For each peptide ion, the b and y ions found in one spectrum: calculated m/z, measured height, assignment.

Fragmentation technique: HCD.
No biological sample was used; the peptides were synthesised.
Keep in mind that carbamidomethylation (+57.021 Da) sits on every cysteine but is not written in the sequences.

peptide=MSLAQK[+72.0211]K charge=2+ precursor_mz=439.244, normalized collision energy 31
147.113   11 [y1]
219.080   43 [b2]
273.666   1 [y4^2+]
330.208   17 [y5^2+]
332.164   8 [b3]
347.229   39 [y2]
373.724   2 [y6^2+]
403.201   2 [b4]
475.287   23 [y3]
531.260   1 [b5]
546.325   84 [y4]
659.409   62 [y5]
746.441   100 [y6]

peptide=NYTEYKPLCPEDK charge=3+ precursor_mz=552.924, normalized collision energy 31
147.113   78 [y1]
244.621   7 [y4^2+]
262.140   59 [y2]
278.114   18 [b2]
324.637   1 [y5^2+]
379.161   7 [b3]
381.179   9 [y6^2+]
391.182   27 [y3]
429.705   6 [y7^2+]
488.235   91 [y4]
493.752   9 [y8^2+]
575.284   30 [y9^2+]
585.268   1 [b9^2+]
639.805   8 [y10^2+]
648.266   14 [y5]
690.329   54 [y11^2+]
761.350   3 [y6]
771.861   2 [y12^2+]
858.403   100 [y7]
896.415   2 [b7]
986.498   21 [y8]
1149.561   3 [y9]
1278.604   3 [y10]

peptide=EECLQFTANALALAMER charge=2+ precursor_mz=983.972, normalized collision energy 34
175.119   100 [y1]
259.092   27 [b2]
419.123   43 [b3]
506.239   18 [y4]
690.360   23 [y6]
988.524   30 [y9]
1059.562   45 [y10]
1160.609   52 [y11]
1307.678   56 [y12]

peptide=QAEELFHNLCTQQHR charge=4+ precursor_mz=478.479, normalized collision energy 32
156.593   1 [y2^2+]
175.119   100 [y1]
200.103   9 [b2]
220.622   7 [y3^2+]
284.651   4 [y4^2+]
312.178   61 [y2]
335.175   16 [y5^2+]
398.525   37 [y9^3+]
415.190   29 [y6^2+]
428.203   7 [b7^2+]
440.236   63 [y3]
447.547   28 [y10^3+]
471.732   3 [y7^2+]
485.242   15 [y11^3+]
528.754   27 [y8^2+]
541.767   2 [b9^2+]
568.295   43 [y4]
571.272   51 [b5]
597.283   44 [y9^2+]
669.343   47 [y5]
670.817   24 [y10^2+]
718.341   2 [b6]
727.359   42 [y11^2+]
736.335   1 [b12^2+]
829.373   20 [y6]
942.457   9 [y7]
1056.500   6 [y8]
1082.526   2 [b9]
1340.628   1 [y10]

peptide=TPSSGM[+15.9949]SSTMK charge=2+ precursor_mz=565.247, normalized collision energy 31
147.113   94 [y1]
199.108   83 [b2]
278.153   19 [y2]
286.140   27 [b3]
379.165   10 [y7^2+]
379.201   26 [y3]
466.197   7 [y9^2+]
514.723   100 [y10^2+]
553.265   37 [y5]
757.322   38 [y7]
844.354   23 [y8]
931.386   96 [y9]
1028.439   5 [y10]

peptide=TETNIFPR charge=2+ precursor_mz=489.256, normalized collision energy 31
175.119   69 [y1]
231.098   70 [b2]
272.172   59 [y2]
332.145   6 [b3]
374.211   4 [y6^2+]
419.240   51 [y3]
446.188   8 [b4]
532.324   32 [y4]
646.367   38 [y5]
747.415   100 [y6]
803.393   4 [b7]
876.457   6 [y7]

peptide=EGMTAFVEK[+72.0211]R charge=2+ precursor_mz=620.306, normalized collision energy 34
175.119   22 [y1]
187.071   21 [b2]
318.112   5 [b3]
375.235   31 [y2]
375.711   2 [y5^2+]
419.159   2 [b4]
504.278   31 [y3]
527.273   1 [y8^2+]
555.784   2 [y9^2+]
603.346   50 [y4]
750.414   100 [y5]
821.452   65 [y6]
922.499   54 [y7]
1053.540   5 [y8]
1110.561   4 [y9]

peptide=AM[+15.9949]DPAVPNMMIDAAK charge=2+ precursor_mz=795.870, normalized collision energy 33
147.113   4 [y1]
218.150   2 [y2]
219.080   13 [b2]
289.187   4 [y3]
334.107   20 [b3]
404.214   10 [y4]
431.159   3 [b4]
495.741   3 [y9^2+]
502.197   10 [b5]
517.298   6 [y5]
545.275   1 [y10^2+]
601.265   17 [b6]
629.320   1 [y12^2+]
648.339   5 [y6]
779.379   5 [y7]
893.422   3 [y8]
990.475   100 [y9]
1089.543   10 [y10]
1160.580   5 [y11]
1257.633   18 [y12]
1372.660   6 [y13]

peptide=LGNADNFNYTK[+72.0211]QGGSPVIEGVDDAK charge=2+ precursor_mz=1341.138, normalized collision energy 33
147.113   17 [y1]
218.150   43 [y2]
285.156   15 [b3]
333.177   38 [y3]
448.204   53 [y4]
471.220   16 [b5]
604.294   100 [y6]
622.312   13 [y13^2+]
733.336   76 [y7]
846.420   62 [y8]
1042.542   97 [y10]
1129.573   31 [y11]
1186.595   21 [y12]
1243.616   72 [y13]
1571.791   21 [y15]
1672.839   23 [y16]

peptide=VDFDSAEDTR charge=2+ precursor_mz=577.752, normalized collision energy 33
175.119   100 [y1]
215.103   21 [b2]
276.167   81 [y2]
391.194   7 [y3]
477.198   4 [b4]
520.236   12 [y4]
591.273   19 [y5]
678.305   64 [y6]
793.332   58 [y7]
940.401   49 [y8]
980.384   7 [b9]
1055.428   39 [y9]

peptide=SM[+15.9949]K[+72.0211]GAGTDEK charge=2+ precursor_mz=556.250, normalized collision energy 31
147.113   14 [y1]
235.075   31 [b2]
276.155   37 [y2]
339.159   1 [y7^2+]
391.182   9 [y3]
435.191   24 [b3]
439.217   14 [y8^2+]
483.198   1 [b9^2+]
512.734   9 [y9^2+]
549.251   24 [y5]
563.249   6 [b5]
620.289   17 [y6]
677.310   90 [y7]
721.319   2 [b7]
836.345   3 [b8]
877.426   100 [y8]
1024.462   1 [y9]

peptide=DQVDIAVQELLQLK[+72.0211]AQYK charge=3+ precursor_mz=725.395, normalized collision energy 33
147.113   13 [y1]
244.093   100 [b2]
310.176   32 [y2]
343.161   19 [b3]
355.198   3 [y5^2+]
411.740   3 [y6^2+]
438.235   17 [y3]
458.188   28 [b4]
475.769   2 [y7^2+]
509.272   61 [y4]
532.311   1 [y8^2+]
571.272   17 [b5]
642.309   37 [b6]
709.388   67 [y5]
741.378   21 [b7]
822.472   60 [y6]
869.436   7 [b8]
950.531   56 [y7]
998.479   26 [b9]
1063.615   47 [y8]
1111.563   7 [b10]
1176.699   18 [y9]
1224.647   2 [b11]
1305.741   17 [y10]
1352.706   1 [b12]
1433.800   10 [y11]
1465.790   1 [b13]
1532.868   3 [y12]
1603.905   1 [y13]